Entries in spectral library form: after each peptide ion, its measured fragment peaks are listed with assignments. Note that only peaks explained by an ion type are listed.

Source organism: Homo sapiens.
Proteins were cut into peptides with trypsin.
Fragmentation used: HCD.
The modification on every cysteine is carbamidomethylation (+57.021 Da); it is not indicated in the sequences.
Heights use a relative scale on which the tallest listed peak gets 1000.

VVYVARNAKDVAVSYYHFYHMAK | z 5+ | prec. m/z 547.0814
mz:110.071 int:338 immonium H
mz:129.102 int:326 y1-H2O
mz:130.086 int:114 y1-NH3
mz:136.076 int:879 immonium Y
mz:143.118 int:75 int VA-CO
mz:147.113 int:138 y1
mz:171.113 int:69 int VA
mz:171.149 int:1000 a2
mz:187.107 int:193 int VS
mz:199.144 int:209 b2
mz:215.103 int:91 int DV
mz:218.149 int:156 y2
mz:235.144 int:758 int VY-CO
mz:263.138 int:177 int VY
mz:269.106 int:72 int HM
mz:273.134 int:61 int YH-CO
mz:286.140 int:117 int DVA
mz:301.128 int:106 int YH
mz:349.189 int:156 y3
mz:448.197 int:110 int YHF
mz:467.221 int:85 y7(2+)
mz:486.251 int:124 y4
mz:548.754 int:60 y8(2+)
mz:649.310 int:183 y5
mz:673.800 int:174 y10(2+)
mz:723.332 int:91 y11(2+)
mz:757.706 int:65 y19(3+)
mz:758.042 int:99 y19(3+) isotope
mz:758.855 int:108 y12(2+)
mz:796.379 int:275 y6
mz:865.906 int:69 y14(2+)
mz:933.439 int:185 y7
mz:1096.511 int:101 y8
Posterior probability: 99%

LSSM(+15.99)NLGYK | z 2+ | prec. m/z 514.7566
mz:129.102 int:100 y1-H2O
mz:130.086 int:66 y1-NH3
mz:136.075 int:36 immonium Y
mz:147.076 int:14 int SS-CO
mz:147.112 int:159 y1
mz:173.128 int:641 a2
mz:175.071 int:29 int SS
mz:183.112 int:59 b2-H2O
mz:201.123 int:366 b2
mz:235.073 int:18 int SM(+15.99)
mz:262.085 int:15 int M(+15.99)N
mz:270.144 int:81 b3-H2O
mz:310.175 int:88 y2
mz:349.115 int:44 int SM(+15.99)N
mz:367.196 int:327 y3
mz:371.182 int:30 y6(2+)
mz:382.699 int:76 y7-CH4SO(2+)
mz:405.691 int:35 y7-H2O(2+)
mz:414.697 int:190 y7(2+)
mz:449.211 int:64 y8-H2O(2+)
mz:449.703 int:29 y8-NH3(2+)
mz:458.215 int:96 y8(2+)
mz:462.199 int:18 int SM(+15.99)NL
mz:480.278 int:107 y4
mz:505.749 int:34 prec-H2O(2+)
mz:532.204 int:17 b5-NH3
mz:549.232 int:39 b5
mz:577.294 int:32 y5-NH3
mz:594.323 int:299 y5
mz:677.363 int:56 y6-CH4SO
mz:741.358 int:189 y6
mz:764.391 int:491 y7-CH4SO
mz:810.384 int:33 y7-H2O
mz:828.388 int:854 y7
mz:851.422 int:410 y8-CH4SO
mz:897.409 int:85 y8-H2O
mz:915.421 int:1000 y8
Posterior probability: 99%

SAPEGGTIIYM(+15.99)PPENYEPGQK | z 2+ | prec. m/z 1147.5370
mz:147.113 int:20 y1
mz:227.103 int:49 int PE
mz:283.142 int:23 int PGQ
mz:284.126 int:29 int PEG
mz:341.147 int:27 int PEN
mz:424.186 int:60 b5-H2O
mz:429.246 int:425 y4
mz:442.196 int:50 b5
mz:555.283 int:65 int PEGGTI
mz:558.294 int:61 y5
mz:582.258 int:71 b7-H2O
mz:600.263 int:54 b7
mz:695.335 int:151 b8-H2O
mz:713.353 int:76 b8
mz:721.365 int:22 y6
mz:808.417 int:96 b9-H2O
mz:826.438 int:64 b9
mz:835.404 int:26 y7
mz:971.488 int:46 b10-H2O
mz:989.501 int:58 b10
mz:1059.517 int:53 y19-H2O(2+)
mz:1061.505 int:57 y9
mz:1068.503 int:285 y19(2+)
mz:1072.535 int:22 b11-CH4SO
mz:1118.517 int:127 b11-H2O
mz:1136.528 int:141 b11
mz:1140.545 int:25 y10-H2O
mz:1141.542 int:26 y10-H2O isotope
mz:1158.543 int:1000 y10
mz:1305.582 int:161 y11
mz:1468.637 int:216 y12
mz:1517.740 int:23 y13-CH4SO
mz:1581.721 int:169 y13
mz:1694.804 int:49 y14
Posterior probability: 99%

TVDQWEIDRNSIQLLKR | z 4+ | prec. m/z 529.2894
mz:101.072 int:119 immonium Q
mz:102.055 int:38 immonium E
mz:159.092 int:98 immonium W
mz:173.129 int:1000 a2
mz:175.119 int:162 y1
mz:201.124 int:219 b2
mz:216.099 int:21 int DQ-CO
mz:242.150 int:18 int IQ
mz:244.093 int:261 int DQ
mz:303.213 int:16 y2
mz:416.299 int:51 y3
mz:430.171 int:16 int DQW
mz:557.649 int:89 y13(3+)
mz:564.354 int:73 y9(2+)
mz:600.337 int:17 y14(3+)
mz:621.868 int:152 y10(2+)
mz:638.679 int:191 y15(3+)
mz:657.440 int:206 y5
mz:678.411 int:247 y11(2+)
mz:733.931 int:62 y12-H2O(2+)
mz:734.418 int:45 y12-NH3(2+)
mz:742.931 int:438 y12(2+)
mz:827.451 int:80 y13-NH3(2+)
mz:835.972 int:738 y13(2+)
mz:891.488 int:47 y14-NH3(2+)
Posterior probability: 99%